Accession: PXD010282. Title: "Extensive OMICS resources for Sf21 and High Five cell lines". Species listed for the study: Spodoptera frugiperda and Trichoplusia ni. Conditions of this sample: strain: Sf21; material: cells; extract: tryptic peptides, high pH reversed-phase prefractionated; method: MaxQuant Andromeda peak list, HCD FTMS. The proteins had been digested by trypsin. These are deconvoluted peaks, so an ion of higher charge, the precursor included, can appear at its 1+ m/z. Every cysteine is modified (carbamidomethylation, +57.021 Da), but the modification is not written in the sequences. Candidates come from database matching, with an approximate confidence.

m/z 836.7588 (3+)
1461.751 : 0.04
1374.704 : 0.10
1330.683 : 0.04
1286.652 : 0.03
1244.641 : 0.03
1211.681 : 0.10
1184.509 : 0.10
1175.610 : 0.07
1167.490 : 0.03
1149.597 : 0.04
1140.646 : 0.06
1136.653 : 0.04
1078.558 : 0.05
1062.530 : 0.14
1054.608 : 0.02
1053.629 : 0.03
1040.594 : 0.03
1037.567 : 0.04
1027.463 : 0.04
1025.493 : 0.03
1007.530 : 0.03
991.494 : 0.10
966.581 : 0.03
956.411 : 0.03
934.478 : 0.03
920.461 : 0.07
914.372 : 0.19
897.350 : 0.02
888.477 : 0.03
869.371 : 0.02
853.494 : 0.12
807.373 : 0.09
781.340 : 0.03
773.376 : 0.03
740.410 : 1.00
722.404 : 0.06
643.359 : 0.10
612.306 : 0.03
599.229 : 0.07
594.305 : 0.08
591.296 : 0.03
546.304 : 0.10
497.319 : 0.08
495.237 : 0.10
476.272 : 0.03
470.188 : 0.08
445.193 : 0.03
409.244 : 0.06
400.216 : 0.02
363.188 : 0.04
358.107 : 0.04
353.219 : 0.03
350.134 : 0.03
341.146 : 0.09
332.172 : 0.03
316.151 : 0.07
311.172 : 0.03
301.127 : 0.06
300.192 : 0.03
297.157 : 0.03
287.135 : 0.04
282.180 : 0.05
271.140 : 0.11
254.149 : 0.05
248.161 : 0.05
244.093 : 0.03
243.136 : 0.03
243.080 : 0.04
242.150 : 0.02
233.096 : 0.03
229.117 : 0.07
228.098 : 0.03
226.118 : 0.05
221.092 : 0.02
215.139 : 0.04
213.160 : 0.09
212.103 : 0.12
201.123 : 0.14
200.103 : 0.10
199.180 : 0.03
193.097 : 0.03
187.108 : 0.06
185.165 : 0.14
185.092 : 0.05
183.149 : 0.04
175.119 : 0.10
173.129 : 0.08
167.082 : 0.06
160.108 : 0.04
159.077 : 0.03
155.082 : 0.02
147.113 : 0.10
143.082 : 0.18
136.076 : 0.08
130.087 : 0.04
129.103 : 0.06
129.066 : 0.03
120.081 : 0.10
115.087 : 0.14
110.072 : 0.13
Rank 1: AAQPNEEESLDIASSLLPPHYVK (0.99)
Mods: none
Chemical formula: C111H174N28O38
Theoretical neutral mass: 2507.2544 Da
Error: +0.1 ppm
Intensity explained: 48%
Bonds covered: 13 of 22
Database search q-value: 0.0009
Order taken from the database: P4-E8, S9-D11, Y21-V22
Fragment ions: 147.113 -> y1, 409.244 -> y3, 546.304 -> y4, 643.359 -> y5, 740.410 -> y6, 853.494 -> y7, 966.581 -> y8, 1140.646 -> y10, 1211.681 -> y11, 143.082 -> b2, 271.140 -> b3, 869.371 -> b8, 1184.509 -> b11, 129.103 -> y1-18, 130.087 -> y1-17, 1062.530 -> y19-17(2+), 1167.490 -> b11-17, 115.087 -> a2, 297.157 -> AQP internal, 316.151 -> SLD internal, 332.172 -> PPH internal, 341.146 -> PNE internal, 445.193 -> ESLD internal, 470.188 -> PNEE internal, 495.237 -> PPHY internal, 594.305 -> PPHYV internal, 599.229 -> PNEEE internal, 110.072 -> H immonium, 136.076 -> Y immonium